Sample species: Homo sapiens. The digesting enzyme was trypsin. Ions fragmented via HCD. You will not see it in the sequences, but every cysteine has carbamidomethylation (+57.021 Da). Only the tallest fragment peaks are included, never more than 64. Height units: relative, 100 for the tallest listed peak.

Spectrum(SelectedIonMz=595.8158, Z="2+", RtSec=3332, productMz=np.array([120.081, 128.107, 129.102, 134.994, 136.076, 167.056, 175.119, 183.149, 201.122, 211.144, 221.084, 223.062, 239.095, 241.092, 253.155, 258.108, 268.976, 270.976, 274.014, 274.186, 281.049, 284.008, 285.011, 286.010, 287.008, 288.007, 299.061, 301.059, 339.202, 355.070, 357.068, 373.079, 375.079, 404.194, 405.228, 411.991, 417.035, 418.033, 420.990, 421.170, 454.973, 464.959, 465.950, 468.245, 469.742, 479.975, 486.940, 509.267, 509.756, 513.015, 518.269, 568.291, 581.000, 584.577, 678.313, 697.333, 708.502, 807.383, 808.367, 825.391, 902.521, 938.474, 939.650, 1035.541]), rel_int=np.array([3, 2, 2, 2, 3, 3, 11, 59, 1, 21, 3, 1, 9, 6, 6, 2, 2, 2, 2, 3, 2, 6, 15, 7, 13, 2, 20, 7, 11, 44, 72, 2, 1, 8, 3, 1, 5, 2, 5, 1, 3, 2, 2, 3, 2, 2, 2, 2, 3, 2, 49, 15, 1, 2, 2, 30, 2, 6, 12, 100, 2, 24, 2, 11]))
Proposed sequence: (ac)-LPIQEYMVR 99%
Modified residues: acetylation on the N-terminus; Elemental formula: C54H87N13O15S; Calculated monoisotopic mass: 1189.6165 Da; Precursor error: +0.4 ppm; Organism: Homo sapiens; Observed mass: 1189.617 Da; Order taken from the database: none
Annotated peaks: 128.107 a1, 136.076 imm(Y), 175.119 y1, 183.149 internal PI-CO, 211.144 internal PI, 253.155 b2, 258.108 internal QE, 274.186 y2, 339.202 internal PIQ, 404.194 y6-H2O++, 405.228 y3, 421.170 internal QEY, 468.245 internal PIQE, 469.742 y7++, 509.267 y8-H2O++, 509.756 y8-NH3++, 518.269 y8++, 568.291 y4, 697.333 y5, 807.383 y6-H2O, 808.367 y6-NH3, 825.391 y6, 938.474 y7